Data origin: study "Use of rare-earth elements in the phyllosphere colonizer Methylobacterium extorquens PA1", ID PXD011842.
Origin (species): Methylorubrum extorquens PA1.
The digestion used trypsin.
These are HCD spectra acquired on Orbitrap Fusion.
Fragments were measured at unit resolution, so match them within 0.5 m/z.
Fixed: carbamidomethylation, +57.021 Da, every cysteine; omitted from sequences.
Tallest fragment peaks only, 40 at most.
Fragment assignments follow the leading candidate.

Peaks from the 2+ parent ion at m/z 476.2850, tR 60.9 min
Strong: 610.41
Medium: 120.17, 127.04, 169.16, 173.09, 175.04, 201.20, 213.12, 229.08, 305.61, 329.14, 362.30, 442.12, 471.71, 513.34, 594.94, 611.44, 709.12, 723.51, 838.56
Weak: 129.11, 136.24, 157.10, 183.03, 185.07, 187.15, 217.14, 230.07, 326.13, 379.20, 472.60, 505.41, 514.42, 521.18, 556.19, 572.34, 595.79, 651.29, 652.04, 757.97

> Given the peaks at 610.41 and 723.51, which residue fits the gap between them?
Gap: 113.10 | Match: leucine or isoleucine (L/I) | Residue mass: 113.08

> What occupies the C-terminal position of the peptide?
Arginine [R].

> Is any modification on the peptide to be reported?
No, nothing to report.

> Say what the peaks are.
* 175.04 = y1 +R
* 329.14 = y3 +GP
* 442.12 = y4 +I
* 513.34 = y5 +A
* 610.41 = y6 +P
* 305.61 = y6^2
* 723.51 = y7 +L
* 362.30 = y7^2
* 838.56 = y8 +D
* 229.08 = b2 +ID
* 157.10 = y1-18
* 201.20 = a2
* 514.42 = y5 iso1
* 611.44 = y6 iso1

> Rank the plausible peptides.
#1 IDLPAIGPR, confident, 99%

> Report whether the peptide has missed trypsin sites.
Missed sites: 0.

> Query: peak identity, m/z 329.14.
The peak at m/z 329.14 is assigned to y3, which represents the last 3 residues (GPR), charge 1+.